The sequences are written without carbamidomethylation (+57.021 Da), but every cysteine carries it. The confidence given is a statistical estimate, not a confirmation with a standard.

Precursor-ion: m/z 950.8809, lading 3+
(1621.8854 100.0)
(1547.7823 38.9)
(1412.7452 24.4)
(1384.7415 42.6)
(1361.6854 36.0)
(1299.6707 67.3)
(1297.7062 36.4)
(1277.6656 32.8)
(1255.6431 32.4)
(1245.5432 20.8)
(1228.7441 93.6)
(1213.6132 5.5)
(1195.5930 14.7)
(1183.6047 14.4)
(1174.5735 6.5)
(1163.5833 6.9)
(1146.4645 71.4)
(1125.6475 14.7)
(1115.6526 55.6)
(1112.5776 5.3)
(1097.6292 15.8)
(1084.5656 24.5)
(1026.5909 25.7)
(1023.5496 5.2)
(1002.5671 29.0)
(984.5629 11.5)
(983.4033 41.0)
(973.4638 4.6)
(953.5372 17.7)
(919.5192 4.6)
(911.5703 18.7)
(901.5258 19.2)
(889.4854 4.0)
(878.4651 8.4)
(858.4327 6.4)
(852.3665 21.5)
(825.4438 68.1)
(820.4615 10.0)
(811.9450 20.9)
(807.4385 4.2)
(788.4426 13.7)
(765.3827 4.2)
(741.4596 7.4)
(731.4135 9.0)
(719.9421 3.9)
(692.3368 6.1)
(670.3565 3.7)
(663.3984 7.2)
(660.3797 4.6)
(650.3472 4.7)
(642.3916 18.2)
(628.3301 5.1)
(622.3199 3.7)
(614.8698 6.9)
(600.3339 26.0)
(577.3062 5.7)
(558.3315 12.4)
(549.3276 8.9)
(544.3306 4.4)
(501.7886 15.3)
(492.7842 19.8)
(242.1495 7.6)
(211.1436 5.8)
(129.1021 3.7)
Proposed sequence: IPVVGGHAGITILPLISQMKPQPAEVGK
Confidence in the match: very high
PTMs: none | Elemental formula: C130H220N34O35S | Precursor error: +0.3 ppm | Intensity explained: 48% | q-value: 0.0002 | From protein: Malate dehydrogenase (PPAR00522_LOCUS4260, A0A6U0UL10) | Residues: 189-216 | Measured neutral mass: 2849.621 Da | Stretches of unproven order: I1-P2, V3-H7, S17-Q18, P21-Q22, P23-K28
Assigned peaks: y1-H2O = 129.1021; b2 = 211.1436; internal AGI = 242.1495; b11-H2O^2+ = 492.7842; b11^2+ = 501.7886; b12-H2O^2+ = 549.3276; b12^2+ = 558.3315; y6 = 600.3339; b13^2+ = 614.8698; internal PQPAEV = 622.3199; y12^2+ = 650.3472; b7 = 660.3797; b14^2+ = 663.3984; internal PLISQM = 670.3565; b15^2+ = 719.9421; b8 = 731.4135; b9 = 788.4426; y8-H2O = 807.4385; y15^2+ = 811.9450; y8 = 825.4438; b10 = 901.5258; y9 = 953.5372; b11-H2O = 984.5629; b11 = 1002.5671; y10 = 1084.5656; b12-H2O = 1097.6292; b12 = 1115.6526; y11-NH3 = 1195.5930; b13 = 1228.7441; y12 = 1299.6707; y13 = 1412.7452

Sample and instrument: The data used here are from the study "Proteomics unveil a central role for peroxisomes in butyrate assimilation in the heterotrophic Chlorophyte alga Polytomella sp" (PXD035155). Taxon: Polytomella sp. SAG 198.80. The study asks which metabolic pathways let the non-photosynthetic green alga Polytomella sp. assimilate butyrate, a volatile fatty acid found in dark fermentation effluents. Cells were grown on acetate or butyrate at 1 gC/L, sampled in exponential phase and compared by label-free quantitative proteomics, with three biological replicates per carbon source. The sample: strain: SAG 198.80; material: cells; medium: HBP medium with butyrate (1 gC/L); time: exponential growth phase. Peptides were produced with trypsin as the protease. Source instrument: Q Exactive HF.